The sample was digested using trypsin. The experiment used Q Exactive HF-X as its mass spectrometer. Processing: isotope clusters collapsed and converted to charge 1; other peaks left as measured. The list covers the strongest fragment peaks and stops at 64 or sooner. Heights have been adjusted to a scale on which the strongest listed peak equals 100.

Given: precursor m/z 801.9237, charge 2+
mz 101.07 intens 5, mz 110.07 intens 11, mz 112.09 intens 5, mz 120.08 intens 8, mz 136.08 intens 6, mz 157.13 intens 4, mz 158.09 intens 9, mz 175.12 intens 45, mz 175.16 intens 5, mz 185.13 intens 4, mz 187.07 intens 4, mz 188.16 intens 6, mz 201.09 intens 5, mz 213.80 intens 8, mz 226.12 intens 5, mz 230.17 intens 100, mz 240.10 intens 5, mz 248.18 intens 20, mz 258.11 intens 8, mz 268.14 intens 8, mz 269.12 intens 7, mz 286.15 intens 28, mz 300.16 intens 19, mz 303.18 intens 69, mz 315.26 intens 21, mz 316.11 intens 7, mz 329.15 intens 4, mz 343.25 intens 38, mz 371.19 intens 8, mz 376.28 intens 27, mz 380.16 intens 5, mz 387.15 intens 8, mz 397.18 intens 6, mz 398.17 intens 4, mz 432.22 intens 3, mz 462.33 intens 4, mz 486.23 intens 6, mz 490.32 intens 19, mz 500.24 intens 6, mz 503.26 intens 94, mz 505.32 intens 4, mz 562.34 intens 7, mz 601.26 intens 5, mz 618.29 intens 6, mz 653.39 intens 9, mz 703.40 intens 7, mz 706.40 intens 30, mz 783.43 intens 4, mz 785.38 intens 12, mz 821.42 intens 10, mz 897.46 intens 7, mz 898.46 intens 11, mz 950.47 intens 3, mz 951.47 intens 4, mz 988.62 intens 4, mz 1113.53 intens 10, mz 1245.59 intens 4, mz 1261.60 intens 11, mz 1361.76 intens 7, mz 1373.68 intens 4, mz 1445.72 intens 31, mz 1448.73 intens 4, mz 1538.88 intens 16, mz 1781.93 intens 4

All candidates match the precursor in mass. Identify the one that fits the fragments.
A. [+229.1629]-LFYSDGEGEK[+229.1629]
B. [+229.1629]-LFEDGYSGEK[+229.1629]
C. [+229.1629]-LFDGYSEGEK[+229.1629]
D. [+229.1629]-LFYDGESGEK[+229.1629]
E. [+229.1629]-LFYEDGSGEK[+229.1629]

Candidate E. Match counts for b and y ions: 9 for A, 6 for B, 6 for C, 8 for D and 11 for E.

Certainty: high
Ion assignments: 376.28 = y1; 505.32 = y2; 562.34 = y3; 706.40 = y5; 821.42 = y6; 950.47 = y7; 1113.53 = y8; 343.25 = b1; 490.32 = b2; 653.39 = b3; 897.46 = b5; 315.26 = a1; 462.33 = a2; 120.08 = imm(F); 136.08 = imm(Y); 230.17 = tag ion